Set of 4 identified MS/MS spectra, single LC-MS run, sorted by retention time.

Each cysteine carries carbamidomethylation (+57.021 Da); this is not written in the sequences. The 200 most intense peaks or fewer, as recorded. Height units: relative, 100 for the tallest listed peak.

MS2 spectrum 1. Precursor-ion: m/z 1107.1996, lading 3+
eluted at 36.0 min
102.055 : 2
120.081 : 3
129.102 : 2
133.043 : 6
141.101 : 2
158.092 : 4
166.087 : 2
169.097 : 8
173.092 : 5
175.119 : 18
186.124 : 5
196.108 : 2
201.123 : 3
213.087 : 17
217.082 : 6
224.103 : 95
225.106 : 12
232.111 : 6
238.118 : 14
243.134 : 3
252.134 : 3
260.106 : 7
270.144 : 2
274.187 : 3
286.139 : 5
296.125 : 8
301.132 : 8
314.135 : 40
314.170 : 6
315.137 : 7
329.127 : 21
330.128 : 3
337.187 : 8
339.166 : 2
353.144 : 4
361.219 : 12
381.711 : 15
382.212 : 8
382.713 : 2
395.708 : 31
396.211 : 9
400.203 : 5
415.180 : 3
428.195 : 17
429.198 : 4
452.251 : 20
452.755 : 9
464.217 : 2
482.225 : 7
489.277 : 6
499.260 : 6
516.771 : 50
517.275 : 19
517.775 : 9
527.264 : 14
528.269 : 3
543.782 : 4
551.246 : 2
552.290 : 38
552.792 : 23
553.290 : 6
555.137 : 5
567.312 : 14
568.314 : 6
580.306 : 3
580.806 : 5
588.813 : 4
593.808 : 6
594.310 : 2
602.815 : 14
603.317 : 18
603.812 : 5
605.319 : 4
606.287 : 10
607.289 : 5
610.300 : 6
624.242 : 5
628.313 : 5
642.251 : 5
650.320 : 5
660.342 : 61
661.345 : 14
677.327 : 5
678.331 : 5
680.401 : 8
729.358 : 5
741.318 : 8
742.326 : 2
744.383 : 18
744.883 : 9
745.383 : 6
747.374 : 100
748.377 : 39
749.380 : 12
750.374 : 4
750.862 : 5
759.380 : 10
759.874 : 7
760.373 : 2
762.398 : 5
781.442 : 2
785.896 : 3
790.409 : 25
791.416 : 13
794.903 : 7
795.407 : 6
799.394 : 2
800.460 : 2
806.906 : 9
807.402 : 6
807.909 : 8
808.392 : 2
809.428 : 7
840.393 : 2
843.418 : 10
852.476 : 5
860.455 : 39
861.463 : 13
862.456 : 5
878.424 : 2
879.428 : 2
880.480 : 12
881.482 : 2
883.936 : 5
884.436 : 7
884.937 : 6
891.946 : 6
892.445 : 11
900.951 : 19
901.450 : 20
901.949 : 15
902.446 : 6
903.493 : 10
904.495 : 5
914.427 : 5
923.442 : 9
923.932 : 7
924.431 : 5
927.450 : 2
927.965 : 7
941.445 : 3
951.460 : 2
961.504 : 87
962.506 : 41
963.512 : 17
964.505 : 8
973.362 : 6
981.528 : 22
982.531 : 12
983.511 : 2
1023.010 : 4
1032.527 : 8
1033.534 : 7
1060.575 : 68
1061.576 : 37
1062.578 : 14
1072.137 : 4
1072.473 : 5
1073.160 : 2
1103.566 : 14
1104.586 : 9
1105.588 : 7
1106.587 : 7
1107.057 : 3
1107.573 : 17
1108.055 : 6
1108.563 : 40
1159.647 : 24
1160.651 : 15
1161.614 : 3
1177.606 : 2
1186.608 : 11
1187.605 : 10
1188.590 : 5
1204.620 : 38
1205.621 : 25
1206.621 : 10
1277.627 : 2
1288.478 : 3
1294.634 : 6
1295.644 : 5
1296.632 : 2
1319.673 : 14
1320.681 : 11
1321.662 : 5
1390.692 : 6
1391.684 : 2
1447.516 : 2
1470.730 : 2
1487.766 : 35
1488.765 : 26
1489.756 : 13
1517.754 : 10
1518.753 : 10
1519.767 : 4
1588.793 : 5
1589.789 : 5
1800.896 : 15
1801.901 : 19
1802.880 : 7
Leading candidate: [Carbamyl]-KMGMEAVMALLEATPDTPACVVTLSGNQSVR [highly likely, 90%]
Monoisotopic mass: 3318.6080 Da
Precursor mass error: -9.4 ppm
Intensity explained: 51%
Protein's organism: Homo sapiens
Order not fixed by the main ion series: K1-A13, P15-D16
Assigned peaks: 102.055 imm(E), 133.043 imm(C(cam)), 141.101 PA-CO internal, 158.092 y1-NH3, 169.097 PA internal, 173.092 AT internal, 175.119 y1, 201.123 VT internal, 213.087 PD internal, 217.082 DT internal, 232.111 CV-CO internal, 243.134 LE internal, 252.134 ATP-H2O internal, 260.106 CV internal, 270.144 ATP internal, 274.187 y2, 296.125 TPD-H2O internal, 314.135 TPD internal, 314.170 LEA internal, 315.137 TPD internal 13C, 329.127 PAC internal, 330.128 PAC internal 13C, 361.219 y3, 415.180 TPDT internal, 428.195 PACV internal, 429.198 PACV internal 13C, 482.225 PDTPA internal, 489.277 y4, 527.264 PACVV internal, 528.269 PACVV internal 13C, 603.317 y5, 628.313 PACVVT internal, 642.251 PDTPAC internal, 660.342 y6, 661.345 y6 13C, 729.358 y7-H2O, 744.383 y14^2, 744.883 y14^2 13C, 745.383 y14^2 13C2, 747.374 y7, 748.377 y7 13C, 749.380 y7 13C2, 785.896 y15-H2O^2, 794.903 y15^2, 795.407 y15^2 13C, 843.418 y8-NH3, 860.455 y8, 861.463 y8 13C, 891.946 y17-H2O^2, 892.445 y17-NH3^2, 900.951 y17^2, 901.450 y17^2 13C, 901.949 y17^2 13C2, 902.446 y17^2 13C3, 951.460 y18^2, 961.504 y9, 962.506 y9 13C, 963.512 y9 13C2, 1060.575 y10, 1061.576 y10 13C, 1062.578 y10 13C2, 1159.647 y11, 1160.651 y11 13C, 1319.673 y12, 1320.681 y12 13C, 1390.692 y13, 1391.684 y13 13C, 1470.730 y14-NH3, 1487.766 y14, 1488.765 y14 13C, 1489.756 y14 13C2, 1588.793 y15, 1589.789 y15 13C, 1800.896 y17, 1801.901 y17 13C

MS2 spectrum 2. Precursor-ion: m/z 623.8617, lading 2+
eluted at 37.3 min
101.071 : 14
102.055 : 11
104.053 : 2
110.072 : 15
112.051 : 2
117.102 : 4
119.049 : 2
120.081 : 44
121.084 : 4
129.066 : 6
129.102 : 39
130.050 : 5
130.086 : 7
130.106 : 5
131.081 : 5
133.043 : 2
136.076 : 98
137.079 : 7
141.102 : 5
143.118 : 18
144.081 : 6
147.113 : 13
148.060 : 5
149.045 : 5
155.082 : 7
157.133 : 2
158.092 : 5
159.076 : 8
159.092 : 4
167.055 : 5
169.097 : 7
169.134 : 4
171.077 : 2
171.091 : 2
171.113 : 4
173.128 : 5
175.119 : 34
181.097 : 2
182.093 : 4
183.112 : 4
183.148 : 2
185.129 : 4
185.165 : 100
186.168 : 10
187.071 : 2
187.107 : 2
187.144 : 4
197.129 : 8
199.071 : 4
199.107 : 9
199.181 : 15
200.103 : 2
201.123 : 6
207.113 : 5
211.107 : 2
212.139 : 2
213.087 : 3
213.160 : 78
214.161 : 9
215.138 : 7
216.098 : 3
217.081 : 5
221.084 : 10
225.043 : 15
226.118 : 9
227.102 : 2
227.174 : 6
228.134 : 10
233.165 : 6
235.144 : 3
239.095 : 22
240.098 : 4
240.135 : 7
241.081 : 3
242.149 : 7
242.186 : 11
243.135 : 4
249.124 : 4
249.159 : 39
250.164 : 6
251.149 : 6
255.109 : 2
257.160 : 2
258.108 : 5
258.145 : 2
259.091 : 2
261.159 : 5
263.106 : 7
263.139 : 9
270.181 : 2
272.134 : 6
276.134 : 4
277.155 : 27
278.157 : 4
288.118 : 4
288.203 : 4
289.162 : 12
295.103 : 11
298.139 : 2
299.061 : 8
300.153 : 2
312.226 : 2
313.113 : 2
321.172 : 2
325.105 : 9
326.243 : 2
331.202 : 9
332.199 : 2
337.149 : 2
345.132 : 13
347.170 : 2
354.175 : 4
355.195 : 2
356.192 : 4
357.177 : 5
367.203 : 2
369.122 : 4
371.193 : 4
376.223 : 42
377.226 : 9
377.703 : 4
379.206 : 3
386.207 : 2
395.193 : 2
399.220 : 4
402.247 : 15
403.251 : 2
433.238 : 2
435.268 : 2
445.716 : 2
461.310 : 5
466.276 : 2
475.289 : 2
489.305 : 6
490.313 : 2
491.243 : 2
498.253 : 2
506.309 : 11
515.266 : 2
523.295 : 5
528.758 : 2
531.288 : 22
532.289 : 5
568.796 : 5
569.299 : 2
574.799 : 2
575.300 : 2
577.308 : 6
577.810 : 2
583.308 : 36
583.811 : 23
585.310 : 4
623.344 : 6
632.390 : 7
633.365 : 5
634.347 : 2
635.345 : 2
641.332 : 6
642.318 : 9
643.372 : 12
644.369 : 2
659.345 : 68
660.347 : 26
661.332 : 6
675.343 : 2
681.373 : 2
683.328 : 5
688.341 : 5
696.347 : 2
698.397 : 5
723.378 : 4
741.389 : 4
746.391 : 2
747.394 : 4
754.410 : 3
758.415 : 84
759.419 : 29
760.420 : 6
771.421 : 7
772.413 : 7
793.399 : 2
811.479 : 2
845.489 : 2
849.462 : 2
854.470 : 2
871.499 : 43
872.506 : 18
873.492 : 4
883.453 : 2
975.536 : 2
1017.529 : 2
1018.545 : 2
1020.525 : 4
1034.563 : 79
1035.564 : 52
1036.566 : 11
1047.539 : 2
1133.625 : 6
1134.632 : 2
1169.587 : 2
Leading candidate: LVYLVQEINR [almost certain, 99%]
Monoisotopic mass: 1245.7081 Da
Precursor mass error: +0.6 ppm
Intensity explained: 57%
Protein's organism: Homo sapiens
Order not fixed by the main ion series: none
Assigned peaks: 101.071 imm(Q), 102.055 imm(E), 136.076 imm(Y), 137.079 imm(Y) 13C, 158.092 y1-NH3, 175.119 y1, 185.165 a2, 186.168 a2 13C, 213.160 b2, 214.161 b2 13C, 215.138 EI-CO internal, 228.134 VQ internal, 235.144 VY-CO internal, 240.098 QE-H2O internal, 243.135 EI internal, 249.159 YL-CO internal, 250.164 YL-CO internal 13C, 258.108 QE internal, 263.139 VY internal, 272.134 y2-NH3, 277.155 YL internal, 278.157 YL internal 13C, 289.162 y2, 321.172 y5-H2O^2, 357.177 VQE internal, 371.193 QEI internal, 376.223 b3, 377.226 b3 13C, 402.247 y3, 403.251 y3 13C, 461.310 a4, 475.289 VYLV internal, 489.305 b4, 490.313 b4 13C, 531.288 y4, 532.289 y4 13C, 641.332 y5-H2O, 642.318 y5-NH3, 659.345 y5, 660.347 y5 13C, 741.389 y6-NH3, 758.415 y6, 759.419 y6 13C, 760.420 y6 13C2, 854.470 y7-NH3, 871.499 y7, 872.506 y7 13C, 1017.529 y8-NH3, 1034.563 y8, 1035.564 y8 13C, 1036.566 y8 13C2, 1133.625 y9, 1134.632 y9 13C

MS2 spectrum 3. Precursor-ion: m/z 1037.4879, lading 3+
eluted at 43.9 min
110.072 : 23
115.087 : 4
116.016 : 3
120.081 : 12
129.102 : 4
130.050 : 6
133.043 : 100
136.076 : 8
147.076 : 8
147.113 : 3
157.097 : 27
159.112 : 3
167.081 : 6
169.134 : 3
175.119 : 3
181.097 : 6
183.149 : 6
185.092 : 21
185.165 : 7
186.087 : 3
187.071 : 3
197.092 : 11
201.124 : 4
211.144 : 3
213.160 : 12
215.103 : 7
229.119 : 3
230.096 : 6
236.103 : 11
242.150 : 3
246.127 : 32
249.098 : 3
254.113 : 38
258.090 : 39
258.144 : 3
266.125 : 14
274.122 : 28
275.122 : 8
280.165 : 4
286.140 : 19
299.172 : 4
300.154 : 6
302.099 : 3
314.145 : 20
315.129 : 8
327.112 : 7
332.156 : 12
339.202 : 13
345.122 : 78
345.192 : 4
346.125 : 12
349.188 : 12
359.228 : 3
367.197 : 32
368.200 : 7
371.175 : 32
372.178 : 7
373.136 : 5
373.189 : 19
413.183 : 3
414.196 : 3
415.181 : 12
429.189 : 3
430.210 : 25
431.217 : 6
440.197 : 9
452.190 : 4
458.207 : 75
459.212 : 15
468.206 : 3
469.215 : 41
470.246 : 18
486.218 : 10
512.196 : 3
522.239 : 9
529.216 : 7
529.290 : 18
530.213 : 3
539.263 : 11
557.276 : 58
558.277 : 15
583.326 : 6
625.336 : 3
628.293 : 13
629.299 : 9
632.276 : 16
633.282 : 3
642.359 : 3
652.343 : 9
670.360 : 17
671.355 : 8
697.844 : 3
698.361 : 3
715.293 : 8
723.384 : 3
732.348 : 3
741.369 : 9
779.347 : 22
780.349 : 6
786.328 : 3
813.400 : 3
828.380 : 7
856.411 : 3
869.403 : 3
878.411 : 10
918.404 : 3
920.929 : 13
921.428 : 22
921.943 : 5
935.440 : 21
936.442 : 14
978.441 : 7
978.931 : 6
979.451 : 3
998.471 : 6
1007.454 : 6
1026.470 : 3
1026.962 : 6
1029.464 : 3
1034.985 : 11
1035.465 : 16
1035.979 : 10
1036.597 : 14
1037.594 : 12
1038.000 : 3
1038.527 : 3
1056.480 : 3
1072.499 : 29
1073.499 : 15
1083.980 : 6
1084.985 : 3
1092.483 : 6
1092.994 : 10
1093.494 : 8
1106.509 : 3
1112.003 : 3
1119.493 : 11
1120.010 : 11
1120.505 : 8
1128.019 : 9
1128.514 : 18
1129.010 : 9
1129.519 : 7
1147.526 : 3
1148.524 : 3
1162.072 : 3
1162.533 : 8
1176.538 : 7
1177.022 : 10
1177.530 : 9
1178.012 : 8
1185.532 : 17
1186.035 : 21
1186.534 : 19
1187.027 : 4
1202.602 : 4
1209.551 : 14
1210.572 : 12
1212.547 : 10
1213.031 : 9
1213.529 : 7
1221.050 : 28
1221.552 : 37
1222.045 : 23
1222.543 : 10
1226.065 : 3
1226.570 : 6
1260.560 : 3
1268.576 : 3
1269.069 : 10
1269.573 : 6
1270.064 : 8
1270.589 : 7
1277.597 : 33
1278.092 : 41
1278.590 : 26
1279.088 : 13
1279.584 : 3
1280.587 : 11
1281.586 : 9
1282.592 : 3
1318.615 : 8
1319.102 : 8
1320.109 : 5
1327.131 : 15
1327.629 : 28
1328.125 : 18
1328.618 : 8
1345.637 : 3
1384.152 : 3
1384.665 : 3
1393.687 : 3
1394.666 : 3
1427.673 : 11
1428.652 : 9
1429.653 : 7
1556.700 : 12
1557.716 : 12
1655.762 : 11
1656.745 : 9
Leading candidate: SPCIVLADADLDNAVEFAHHGVFYHQGQ [almost certain, 99%]
Monoisotopic mass: 3109.4352 Da
Precursor mass error: +2.1 ppm
Intensity explained: 73%
Protein's organism: Homo sapiens
Order not fixed by the main ion series: S1-P2, A9-D10, N13-A14, Q26-G27
Assigned peaks: 110.072 imm(H), 120.081 imm(F), 130.050 y1-NH3, 133.043 imm(C(cam)), 136.076 imm(Y), 147.076 y1, 157.097 a2, 167.081 b2-H2O, 185.092 b2, 185.165 IV-CO internal, 186.087 y2-H2O, 187.071 y2-NH3, 201.124 DL-CO internal, 213.160 IV internal, 229.119 DL internal, 230.096 PC-CO internal, 246.127 CI-CO internal, 258.090 PC internal, 266.125 HQ internal, 274.122 CI internal, 275.122 CI internal 13C, 300.154 LAD internal, 302.099 DAD internal, 314.145 y3-H2O, 315.129 y3-NH3, 327.112 b3-H2O, 332.156 y3, 345.122 b3, 346.125 b3 13C, 371.175 PCI internal, 372.178 PCI internal 13C, 373.136 ADAD internal, 373.189 CIV internal, 414.196 LDNA internal, 415.181 DADL internal, 429.189 YHQ internal, 430.210 a4, 431.217 HHGV internal, 440.197 b4-H2O, 452.190 y4-NH3, 458.207 b4, 459.212 b4 13C, 469.215 y4, 470.246 PCIV internal, 539.263 b5-H2O, 557.276 b5, 558.277 b5 13C, 583.326 PCIVL internal, 632.276 y5, 633.282 y5 13C, 652.343 b6-H2O, 670.360 b6, 723.384 b7-H2O, 779.347 y6, 780.349 y6 13C, 828.380 y14^2, 878.411 y7, 918.404 y8-NH3, 920.929 y16^2, 921.428 y16^2 13C, 935.440 y8, 936.442 y8 13C, 978.441 y17^2, 1026.470 y18-NH3^2, 1034.985 y18^2, 1072.499 y9, 1073.499 y9 13C, 1083.980 y19-NH3^2, 1119.493 y20-NH3^2, 1128.019 y20^2, 1128.514 y20^2 13C, 1129.010 y20^2 13C2, 1129.519 y20^2 13C3, 1176.538 y21-H2O^2, 1177.022 y21-NH3^2, 1177.530 y21-NH3^2 13C, 1185.532 y21^2, 1186.035 y21^2 13C, 1186.534 y21^2 13C2, 1187.027 y21^2 13C3, 1209.551 y10, 1212.547 y22-NH3^2, 1221.050 y22^2, 1221.552 y22^2 13C, 1222.045 y22^2 13C2, 1222.543 y22^2 13C3, 1268.576 y23-H2O^2, 1269.069 y23-NH3^2, 1269.573 y23-NH3^2 13C, 1270.064 y23-NH3^2 13C2, 1270.589 b12, 1277.597 y23^2, 1278.092 y23^2 13C, 1278.590 y23^2 13C2, 1279.088 y23^2 13C3, 1280.587 y11, 1281.586 y11 13C, 1282.592 y11 13C2, 1318.615 y24-NH3^2, 1327.131 y24^2, 1327.629 y24^2 13C, 1328.125 y24^2 13C2, 1328.618 y24^2 13C3, 1427.673 y12, 1556.700 y13, 1557.716 y13 13C, 1655.762 y14

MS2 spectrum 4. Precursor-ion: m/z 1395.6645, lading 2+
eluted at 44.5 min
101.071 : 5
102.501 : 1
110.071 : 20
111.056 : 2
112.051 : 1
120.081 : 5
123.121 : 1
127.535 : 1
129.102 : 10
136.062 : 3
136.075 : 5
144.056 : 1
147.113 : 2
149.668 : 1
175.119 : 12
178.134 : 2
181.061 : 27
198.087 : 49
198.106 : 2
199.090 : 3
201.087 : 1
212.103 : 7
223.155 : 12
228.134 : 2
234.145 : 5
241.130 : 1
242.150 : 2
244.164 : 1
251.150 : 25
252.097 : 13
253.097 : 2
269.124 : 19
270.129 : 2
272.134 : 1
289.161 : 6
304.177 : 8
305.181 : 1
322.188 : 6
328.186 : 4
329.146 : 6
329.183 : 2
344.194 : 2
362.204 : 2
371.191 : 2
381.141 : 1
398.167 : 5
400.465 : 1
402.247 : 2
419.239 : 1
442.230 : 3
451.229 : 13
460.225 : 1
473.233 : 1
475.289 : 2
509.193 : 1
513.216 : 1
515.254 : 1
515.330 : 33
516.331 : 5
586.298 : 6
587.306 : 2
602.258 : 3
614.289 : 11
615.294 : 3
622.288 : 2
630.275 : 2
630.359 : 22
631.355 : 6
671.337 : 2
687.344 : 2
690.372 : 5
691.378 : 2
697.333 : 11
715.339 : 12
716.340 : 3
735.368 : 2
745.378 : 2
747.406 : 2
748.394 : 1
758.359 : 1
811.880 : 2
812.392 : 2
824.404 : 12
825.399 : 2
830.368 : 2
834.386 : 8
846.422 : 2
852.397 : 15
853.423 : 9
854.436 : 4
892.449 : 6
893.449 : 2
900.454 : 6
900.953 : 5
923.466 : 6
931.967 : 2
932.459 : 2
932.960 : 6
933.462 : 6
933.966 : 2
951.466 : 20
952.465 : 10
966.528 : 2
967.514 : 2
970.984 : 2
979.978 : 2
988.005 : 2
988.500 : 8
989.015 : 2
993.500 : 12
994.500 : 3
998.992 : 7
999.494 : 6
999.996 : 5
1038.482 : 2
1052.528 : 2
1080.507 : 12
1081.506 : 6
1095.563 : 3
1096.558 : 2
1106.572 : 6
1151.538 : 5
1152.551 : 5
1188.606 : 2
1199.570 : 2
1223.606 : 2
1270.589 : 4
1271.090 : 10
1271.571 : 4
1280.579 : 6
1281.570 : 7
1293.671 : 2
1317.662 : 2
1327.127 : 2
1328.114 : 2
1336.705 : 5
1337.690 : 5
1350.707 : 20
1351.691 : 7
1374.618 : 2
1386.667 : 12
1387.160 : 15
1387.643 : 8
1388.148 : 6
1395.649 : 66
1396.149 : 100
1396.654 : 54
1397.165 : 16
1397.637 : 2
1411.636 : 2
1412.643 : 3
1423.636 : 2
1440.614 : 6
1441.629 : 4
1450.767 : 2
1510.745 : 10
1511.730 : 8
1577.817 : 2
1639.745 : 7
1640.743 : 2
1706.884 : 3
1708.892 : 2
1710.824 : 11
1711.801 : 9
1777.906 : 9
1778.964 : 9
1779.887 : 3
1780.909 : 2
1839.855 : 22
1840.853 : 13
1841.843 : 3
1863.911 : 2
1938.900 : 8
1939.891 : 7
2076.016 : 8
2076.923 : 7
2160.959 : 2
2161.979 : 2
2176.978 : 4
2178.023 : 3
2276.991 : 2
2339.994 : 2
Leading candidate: HLAEYTHVEAECPFLTFDDLLNR [almost certain, 99%]
Monoisotopic mass: 2789.3119 Da
Precursor mass error: +0.9 ppm
Intensity explained: 42%
Protein's organism: Homo sapiens
Order not fixed by the main ion series: P13-F14
Assigned peaks: 110.071 imm(H), 120.081 imm(F), 136.075 imm(Y), 175.119 y1, 201.087 AE internal, 223.155 a2, 228.134 LN internal, 251.150 b2, 272.134 y2-NH3, 289.161 y2, 304.177 b3-H2O, 305.181 b3-H2O 13C, 322.188 b3, 344.194 FLT-H2O internal, 362.204 FLT internal, 402.247 y3, 451.229 b4, 515.330 y4, 516.331 y4 13C, 586.298 a5, 587.306 a5 13C, 614.289 b5, 615.294 b5 13C, 630.359 y5, 687.344 a6, 697.333 b6-H2O, 715.339 b6, 716.340 b6 13C, 745.378 y6, 811.880 y13-NH3^2, 824.404 a7, 834.386 b7-H2O, 852.397 b7, 892.449 y7, 893.449 y7 13C, 923.466 a8, 951.466 b8, 952.465 b8 13C, 993.500 y8, 994.500 y8 13C, 1038.482 y17^2, 1080.507 b9, 1081.506 b9 13C, 1106.572 y9, 1151.538 b10, 1152.551 b10 13C, 1270.589 y21^2, 1271.090 y21^2 13C, 1280.579 b11, 1327.127 y22^2, 1350.707 y11, 1386.667 parent-H2O^2, 1387.160 parent-H2O^2 13C, 1440.614 b12, 1441.629 b12 13C, 1510.745 y12, 1710.824 y14, 1839.855 y15, 1840.853 y15 13C, 1841.843 y15 13C2, 1938.900 y16, 1939.891 y16 13C, 2160.959 b18, 2161.979 b18 13C

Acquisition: Organism(s): Homo sapiens. Sample details: run type: fraction series; strain: MHCC97H; material: cells; health: hepatocellular carcinoma; method: Q Exactive, data-dependent LC-MS/MS. Spectra were acquired by HCD fragmentation.